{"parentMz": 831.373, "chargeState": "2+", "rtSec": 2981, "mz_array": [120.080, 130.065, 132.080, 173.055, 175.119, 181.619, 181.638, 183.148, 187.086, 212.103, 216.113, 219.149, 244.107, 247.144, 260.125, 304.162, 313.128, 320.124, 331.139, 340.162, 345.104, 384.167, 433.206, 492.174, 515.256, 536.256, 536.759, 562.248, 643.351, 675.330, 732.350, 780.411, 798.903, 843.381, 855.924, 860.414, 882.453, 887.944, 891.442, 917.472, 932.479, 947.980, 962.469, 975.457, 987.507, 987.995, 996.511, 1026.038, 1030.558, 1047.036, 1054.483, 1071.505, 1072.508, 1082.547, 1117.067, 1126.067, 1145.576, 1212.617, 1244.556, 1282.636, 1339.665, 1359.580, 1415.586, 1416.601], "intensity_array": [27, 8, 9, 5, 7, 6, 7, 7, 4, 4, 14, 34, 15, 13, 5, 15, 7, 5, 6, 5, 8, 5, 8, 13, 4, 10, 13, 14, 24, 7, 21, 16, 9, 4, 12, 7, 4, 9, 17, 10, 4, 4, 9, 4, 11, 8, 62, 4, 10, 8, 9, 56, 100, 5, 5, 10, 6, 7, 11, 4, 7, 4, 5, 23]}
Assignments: 175.119 is y1, 433.206 is y3, 562.248 is y4, 675.330 is y5, 732.350 is y6, 860.414 is y7, 1071.505 is y9, 536.256 is y9(2+), 247.144 is b2, 304.162 is b3, 843.381 is y7-NH3, 1054.483 is y9-NH3, 219.149 is a2, 320.124 is FGD internal, 340.162 is PNQ internal, 345.104 is GDGD internal, 120.080 is F immonium, 536.759 is y9(2+)+i
Sequence: VFGDGDPNQGIEEER
Reliability: almost certain
Mods: none | Calculated mass: 1660.7329 Da | Observed mass: 1660.731 Da | Cleavage: one end was not made by the enzyme

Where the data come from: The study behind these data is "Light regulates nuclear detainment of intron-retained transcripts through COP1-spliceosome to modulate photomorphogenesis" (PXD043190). The sample was obtained from Arabidopsis thaliana. Enzyme: trypsin. Acquisition: HCD on Orbitrap Fusion.